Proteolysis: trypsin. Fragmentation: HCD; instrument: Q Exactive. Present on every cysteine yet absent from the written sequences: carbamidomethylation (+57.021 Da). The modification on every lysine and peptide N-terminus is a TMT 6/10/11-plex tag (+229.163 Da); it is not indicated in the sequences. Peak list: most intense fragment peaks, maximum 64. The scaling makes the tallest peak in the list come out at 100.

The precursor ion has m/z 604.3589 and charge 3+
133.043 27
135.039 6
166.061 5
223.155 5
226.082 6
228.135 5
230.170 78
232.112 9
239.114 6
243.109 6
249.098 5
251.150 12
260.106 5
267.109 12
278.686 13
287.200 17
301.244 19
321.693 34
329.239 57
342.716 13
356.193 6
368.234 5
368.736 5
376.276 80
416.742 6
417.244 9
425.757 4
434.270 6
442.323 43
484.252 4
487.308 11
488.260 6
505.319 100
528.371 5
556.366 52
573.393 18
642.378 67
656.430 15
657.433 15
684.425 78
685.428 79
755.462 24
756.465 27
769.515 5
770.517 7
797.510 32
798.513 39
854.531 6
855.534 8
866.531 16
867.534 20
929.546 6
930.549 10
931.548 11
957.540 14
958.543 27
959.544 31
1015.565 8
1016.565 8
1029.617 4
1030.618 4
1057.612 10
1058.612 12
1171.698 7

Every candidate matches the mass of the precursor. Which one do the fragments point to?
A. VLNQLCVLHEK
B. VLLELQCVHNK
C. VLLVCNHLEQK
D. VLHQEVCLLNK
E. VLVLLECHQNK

VLNQLCVLHEK, candidate A. Count the b and y ions that match: 12 for A, 3 for B, 3 for C, 3 for D and 3 for E.

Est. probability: 99%
Explained peaks:
376.276 y1 +K
505.319 y2 +E
642.378 y3 +H
321.693 y3++
755.462 y4 +L
854.531 y5 +V
329.239 b1 +V
442.323 b2 +L
556.366 b3 +N
684.425 b4 +Q
797.510 b5 +L
957.540 b6 +C
487.308 y2-H2O
301.244 a1
528.371 a3
656.430 a4
769.515 a5
929.546 a6
223.155 int. LH-CO
228.135 int. LN
232.112 int. CV-CO
239.114 int. HE-CO
243.109 int. NQ
249.098 int. HE-H2O
251.150 int. LH
260.106 int. CV
267.109 int. HE
356.193 int. LNQ
133.043 imm(C(cam))
230.170 intact tag